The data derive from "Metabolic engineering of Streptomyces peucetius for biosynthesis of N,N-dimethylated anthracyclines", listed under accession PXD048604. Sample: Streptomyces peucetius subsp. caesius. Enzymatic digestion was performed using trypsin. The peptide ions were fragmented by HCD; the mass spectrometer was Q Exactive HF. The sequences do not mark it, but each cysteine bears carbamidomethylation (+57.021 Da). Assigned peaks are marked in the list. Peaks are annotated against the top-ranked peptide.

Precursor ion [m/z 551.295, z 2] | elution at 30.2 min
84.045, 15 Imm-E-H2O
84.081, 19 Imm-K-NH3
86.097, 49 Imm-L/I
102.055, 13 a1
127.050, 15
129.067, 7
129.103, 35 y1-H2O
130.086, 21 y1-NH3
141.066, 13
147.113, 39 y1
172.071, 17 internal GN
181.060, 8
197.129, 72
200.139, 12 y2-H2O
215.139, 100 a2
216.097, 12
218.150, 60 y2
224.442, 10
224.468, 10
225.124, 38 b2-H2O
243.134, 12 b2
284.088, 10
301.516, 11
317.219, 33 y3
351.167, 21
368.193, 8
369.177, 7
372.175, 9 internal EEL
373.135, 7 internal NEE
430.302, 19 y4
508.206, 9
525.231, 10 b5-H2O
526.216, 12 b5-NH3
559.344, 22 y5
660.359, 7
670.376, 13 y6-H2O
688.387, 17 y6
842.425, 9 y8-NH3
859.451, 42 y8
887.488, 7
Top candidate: ELGNEELVAK
Confidence: confident, 99%
Competing matches: n/a
Mods: none; Molecular formula: C47H80N12O18; Calculated mass: 1100.5714 Da; Intensity explained: 73%; Bonds covered: 7 of 9; Protein: Large ribosomal subunit protein uL29 (rpmC, A0ABY6IA89); Neutral mass: 1100.575 Da; Residues whose order the peaks leave open: E1-L2, G3-N4